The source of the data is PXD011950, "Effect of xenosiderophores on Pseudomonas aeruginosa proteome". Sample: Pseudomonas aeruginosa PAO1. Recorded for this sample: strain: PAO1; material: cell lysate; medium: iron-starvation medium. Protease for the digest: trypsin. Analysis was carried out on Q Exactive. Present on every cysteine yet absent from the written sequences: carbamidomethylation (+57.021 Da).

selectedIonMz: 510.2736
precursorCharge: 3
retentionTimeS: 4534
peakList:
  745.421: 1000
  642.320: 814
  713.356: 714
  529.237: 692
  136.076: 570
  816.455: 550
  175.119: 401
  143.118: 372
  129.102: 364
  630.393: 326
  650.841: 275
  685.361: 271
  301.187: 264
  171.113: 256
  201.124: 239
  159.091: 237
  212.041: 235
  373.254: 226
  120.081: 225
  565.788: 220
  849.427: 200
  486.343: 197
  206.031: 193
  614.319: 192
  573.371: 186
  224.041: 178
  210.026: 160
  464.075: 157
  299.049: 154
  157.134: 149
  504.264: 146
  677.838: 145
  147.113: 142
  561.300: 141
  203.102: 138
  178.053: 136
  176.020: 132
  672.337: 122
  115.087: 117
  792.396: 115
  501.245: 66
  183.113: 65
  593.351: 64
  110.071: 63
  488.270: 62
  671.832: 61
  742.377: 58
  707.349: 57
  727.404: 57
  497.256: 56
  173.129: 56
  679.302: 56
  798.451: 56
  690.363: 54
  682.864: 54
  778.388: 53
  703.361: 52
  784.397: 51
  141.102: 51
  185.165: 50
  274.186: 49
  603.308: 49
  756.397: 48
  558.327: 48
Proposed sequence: RGEGELAAN[Deamidated]GSLVVR [near certain, 99%]
Molecular formula: C63H109N21O23; Precursor error: -1.0 ppm; Intensity explained: 48%; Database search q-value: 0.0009; From protein: Phosphoenolpyruvate carboxykinase (ATP) (pckA, Q9HTZ7); Location: 24-38
Peaks accounted for:
| m/z | ion |
|---|---|
| 173.129 | internal SL-CO |
| 175.119 | y1 |
| 183.113 | internal SL-H2O |
| 201.124 | internal SL |
| 274.186 | y2 |
| 373.254 | y3 |
| 486.343 | y4 |
| 504.264 | parent-H2O³⁺ |
| 529.237 | b5 |
| 573.371 | y5 |
| 630.393 | y6 |
| 642.320 | b6 |
| 685.361 | a7 |
| 713.356 | b7 |
| 727.404 | y7-H2O |
| 745.421 | y7 |
| 756.397 | a8 |
| 784.397 | b8 |
| 798.451 | y8-H2O |
| 816.455 | y8 |